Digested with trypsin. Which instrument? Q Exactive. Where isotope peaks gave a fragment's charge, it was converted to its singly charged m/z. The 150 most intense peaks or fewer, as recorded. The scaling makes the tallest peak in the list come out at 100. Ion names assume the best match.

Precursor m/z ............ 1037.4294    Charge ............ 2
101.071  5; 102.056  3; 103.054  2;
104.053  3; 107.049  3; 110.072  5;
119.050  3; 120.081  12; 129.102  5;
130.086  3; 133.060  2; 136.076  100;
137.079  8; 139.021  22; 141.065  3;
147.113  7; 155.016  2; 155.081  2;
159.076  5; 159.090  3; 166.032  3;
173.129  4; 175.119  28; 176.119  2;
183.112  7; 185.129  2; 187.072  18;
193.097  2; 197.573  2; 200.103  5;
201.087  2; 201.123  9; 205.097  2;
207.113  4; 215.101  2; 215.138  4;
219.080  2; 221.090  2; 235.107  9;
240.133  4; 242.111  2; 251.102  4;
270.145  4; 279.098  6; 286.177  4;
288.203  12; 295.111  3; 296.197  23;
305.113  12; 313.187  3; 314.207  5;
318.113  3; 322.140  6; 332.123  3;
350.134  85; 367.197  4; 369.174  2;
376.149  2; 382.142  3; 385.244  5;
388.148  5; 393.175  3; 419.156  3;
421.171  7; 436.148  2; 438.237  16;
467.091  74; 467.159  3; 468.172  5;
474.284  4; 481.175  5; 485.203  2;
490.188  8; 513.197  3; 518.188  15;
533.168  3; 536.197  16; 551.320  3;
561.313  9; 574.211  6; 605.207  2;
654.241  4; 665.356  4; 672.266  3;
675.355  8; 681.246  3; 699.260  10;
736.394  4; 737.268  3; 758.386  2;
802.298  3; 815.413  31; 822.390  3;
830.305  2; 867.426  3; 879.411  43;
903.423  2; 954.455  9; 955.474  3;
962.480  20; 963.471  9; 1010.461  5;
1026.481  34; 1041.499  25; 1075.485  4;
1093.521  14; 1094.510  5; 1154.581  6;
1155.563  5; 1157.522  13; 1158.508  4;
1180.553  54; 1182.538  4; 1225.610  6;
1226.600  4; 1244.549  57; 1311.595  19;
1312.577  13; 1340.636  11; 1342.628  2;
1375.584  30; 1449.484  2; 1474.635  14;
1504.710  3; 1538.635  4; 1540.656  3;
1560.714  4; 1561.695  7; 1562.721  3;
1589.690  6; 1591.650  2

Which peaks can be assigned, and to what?
y1 +R = 175.119, y2 +I = 288.203, y3 +W = 474.284, y4 +S = 561.313, y5 +N = 675.355, y6 +M[Oxidation] = 822.390, y7 +G = 879.411, y8 +F = 1026.481, y9 +M = 1157.522, y10 +S = 1244.549, y11 +M = 1375.584, b2 +GE = 187.072, b3 +Y = 350.134, b4 +A = 421.171, b5 +D = 536.197, b6 +Y = 699.260, b7 +M = 830.305, y7-CH4SO = 815.413, y8-CH4SO = 962.480, y9-CH4SO = 1093.521, y10-CH4SO = 1180.553, y11-CH4SO = 1311.595, y13-CH4SO = 1589.690, b3-H2O = 332.123, b5-H2O = 518.188, b6-H2O = 681.246, a2 = 159.076, a3 = 322.140, a4 = 393.175, internal-FG = 205.097, internal-YA-CO = 207.113, internal-MS = 219.080, internal-YA = 235.107, internal-DY-CO = 251.102, internal-DY = 279.098, internal-YM = 295.111, internal-YMS = 382.142, internal-ADYM = 481.175, internal-YADY = 513.197, imm(E) = 102.056, imm(M) = 104.053, imm(F) = 120.081, imm(Y) = 136.076, imm(W) = 159.090, imm(Y) iso1 = 137.079

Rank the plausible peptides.
1. GEYADYMSMFGM[Oxidation]NSWIR - almost certain

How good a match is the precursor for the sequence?
Theoretical m/z = 1037.4288, thus error = +0.6 ppm.

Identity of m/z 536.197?
Ion: b5. m/z: 536.197. Corresponds to the first 5 residues (GEYAD), charge 1+.